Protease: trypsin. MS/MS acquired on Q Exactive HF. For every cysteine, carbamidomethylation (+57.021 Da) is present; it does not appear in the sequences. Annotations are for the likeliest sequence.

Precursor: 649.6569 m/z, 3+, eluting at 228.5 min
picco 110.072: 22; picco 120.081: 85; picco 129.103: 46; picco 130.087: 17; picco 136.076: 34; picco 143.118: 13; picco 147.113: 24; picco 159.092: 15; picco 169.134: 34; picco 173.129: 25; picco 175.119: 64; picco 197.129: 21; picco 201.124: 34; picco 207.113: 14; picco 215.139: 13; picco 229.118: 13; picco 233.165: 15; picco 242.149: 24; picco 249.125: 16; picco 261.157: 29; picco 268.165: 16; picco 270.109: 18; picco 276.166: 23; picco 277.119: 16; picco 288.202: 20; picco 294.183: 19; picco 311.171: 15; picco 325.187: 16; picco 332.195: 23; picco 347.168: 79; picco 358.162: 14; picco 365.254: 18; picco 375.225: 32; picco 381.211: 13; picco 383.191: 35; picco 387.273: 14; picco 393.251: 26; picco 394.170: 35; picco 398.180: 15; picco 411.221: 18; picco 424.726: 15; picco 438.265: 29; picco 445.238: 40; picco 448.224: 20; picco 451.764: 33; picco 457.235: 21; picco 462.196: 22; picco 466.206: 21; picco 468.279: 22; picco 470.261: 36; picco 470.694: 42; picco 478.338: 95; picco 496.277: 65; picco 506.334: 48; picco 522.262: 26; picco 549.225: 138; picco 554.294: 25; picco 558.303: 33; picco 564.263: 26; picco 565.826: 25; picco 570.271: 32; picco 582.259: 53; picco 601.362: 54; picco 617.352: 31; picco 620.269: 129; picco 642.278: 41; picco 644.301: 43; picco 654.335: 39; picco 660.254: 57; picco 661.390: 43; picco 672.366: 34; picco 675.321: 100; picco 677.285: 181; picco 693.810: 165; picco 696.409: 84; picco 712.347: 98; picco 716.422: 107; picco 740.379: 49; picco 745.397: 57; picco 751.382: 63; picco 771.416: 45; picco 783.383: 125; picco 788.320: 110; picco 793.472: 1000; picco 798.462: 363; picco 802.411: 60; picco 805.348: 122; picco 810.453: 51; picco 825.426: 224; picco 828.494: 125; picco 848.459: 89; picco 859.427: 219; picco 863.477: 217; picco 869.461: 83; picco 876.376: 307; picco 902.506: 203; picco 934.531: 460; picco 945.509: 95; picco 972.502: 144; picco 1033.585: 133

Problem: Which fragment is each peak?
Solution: imm(F) at 120.081 | y1 at 175.119 | b3 at 268.165 | PGD internal at 270.109 | y3 at 347.168 | b4 at 383.191 | y7-18^2+ at 394.170 | y4 at 462.196 | a5 at 468.279 | b5 at 496.277 | y5 at 549.225 | y6-17 at 660.254 | y6 at 677.285 | y7-17 at 788.320 | y7 at 805.348 | b8 at 825.426 | y8 at 876.376 | b9 at 972.502

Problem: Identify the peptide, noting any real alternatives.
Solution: LPGDLLSEFVAQQSDGDR (confident)